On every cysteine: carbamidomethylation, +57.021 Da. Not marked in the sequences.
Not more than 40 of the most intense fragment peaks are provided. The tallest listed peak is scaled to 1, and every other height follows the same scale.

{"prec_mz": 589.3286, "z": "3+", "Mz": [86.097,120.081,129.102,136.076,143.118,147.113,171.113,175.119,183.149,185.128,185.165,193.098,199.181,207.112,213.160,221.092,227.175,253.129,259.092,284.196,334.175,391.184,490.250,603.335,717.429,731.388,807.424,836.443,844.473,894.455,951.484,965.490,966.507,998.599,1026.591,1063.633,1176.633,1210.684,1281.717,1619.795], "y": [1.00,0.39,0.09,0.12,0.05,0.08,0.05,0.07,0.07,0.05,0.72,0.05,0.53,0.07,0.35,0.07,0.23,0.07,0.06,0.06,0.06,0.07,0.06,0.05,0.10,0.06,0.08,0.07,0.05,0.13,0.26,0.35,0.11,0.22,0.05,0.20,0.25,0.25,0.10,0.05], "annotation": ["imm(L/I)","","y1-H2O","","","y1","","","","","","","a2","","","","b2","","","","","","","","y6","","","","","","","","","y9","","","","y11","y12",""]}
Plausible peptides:
- LLEEAPS(+27.99)PALTAELRK (prob. 0.40)
Measured neutral mass: 1764.964 Da

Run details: Source species: Arabidopsis thaliana. Sample conditions: strain: Col-0; material: root; treatment: biotin 150 µM, 1 h; extract: streptavidin pull-down of biotinylated proteins. Digestion protease: trypsin. The instrument in this experiment was Q Exactive HF. The peak lists were processed by MaxQuant, which moves fragments of known charge to their 1+ m/z.